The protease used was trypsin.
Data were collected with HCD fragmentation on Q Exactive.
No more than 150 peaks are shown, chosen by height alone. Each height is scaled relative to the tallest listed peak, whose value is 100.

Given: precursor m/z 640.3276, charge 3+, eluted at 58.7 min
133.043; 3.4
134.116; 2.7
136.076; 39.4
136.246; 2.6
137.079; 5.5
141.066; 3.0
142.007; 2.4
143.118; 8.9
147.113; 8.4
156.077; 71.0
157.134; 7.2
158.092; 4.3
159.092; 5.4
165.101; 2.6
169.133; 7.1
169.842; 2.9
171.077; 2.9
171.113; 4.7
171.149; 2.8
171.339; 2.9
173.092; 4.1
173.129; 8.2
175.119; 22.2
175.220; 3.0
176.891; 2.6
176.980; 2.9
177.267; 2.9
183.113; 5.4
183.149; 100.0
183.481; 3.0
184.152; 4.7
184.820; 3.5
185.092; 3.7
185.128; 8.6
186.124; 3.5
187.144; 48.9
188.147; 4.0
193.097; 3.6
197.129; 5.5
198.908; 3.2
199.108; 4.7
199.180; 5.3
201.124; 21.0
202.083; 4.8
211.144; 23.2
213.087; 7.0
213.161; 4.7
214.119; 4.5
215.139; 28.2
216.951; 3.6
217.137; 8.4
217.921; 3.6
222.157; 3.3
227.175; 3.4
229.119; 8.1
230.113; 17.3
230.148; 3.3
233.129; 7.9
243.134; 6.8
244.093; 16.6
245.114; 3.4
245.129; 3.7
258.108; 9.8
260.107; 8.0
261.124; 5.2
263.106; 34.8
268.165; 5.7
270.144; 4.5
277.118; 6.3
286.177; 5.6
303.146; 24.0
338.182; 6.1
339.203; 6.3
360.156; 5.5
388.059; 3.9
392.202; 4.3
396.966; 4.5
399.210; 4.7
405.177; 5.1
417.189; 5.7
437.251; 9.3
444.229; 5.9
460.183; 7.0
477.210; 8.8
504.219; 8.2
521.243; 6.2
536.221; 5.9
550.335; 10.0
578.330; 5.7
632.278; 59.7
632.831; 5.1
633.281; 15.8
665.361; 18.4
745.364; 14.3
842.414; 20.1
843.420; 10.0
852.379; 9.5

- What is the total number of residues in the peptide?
  Number of residues: 17.

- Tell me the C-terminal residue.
  It is histidine (H).

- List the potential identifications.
  LAMQEFMILPIGASNFH
Reliability: confident
Competing matches: none found

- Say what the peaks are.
  156.077,y1+
632.278,y6+
303.146,y2+
842.414,y8+
633.281,y6+ iso1
745.364,y7+
843.420,y8+ iso1
185.128,b2+
504.219,y4+
157.134,a2+
339.203,int(PIGA)
521.243,int(EFMI)
536.221,int(MQEF)
444.229,b4+
417.189,y3+
268.165,int(PIG)
405.177,int(QEF)
392.202,int(FMI)

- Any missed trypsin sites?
  The peptide contains none.

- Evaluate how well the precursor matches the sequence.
  The expected m/z is 640.3233, making the error +6.7 ppm.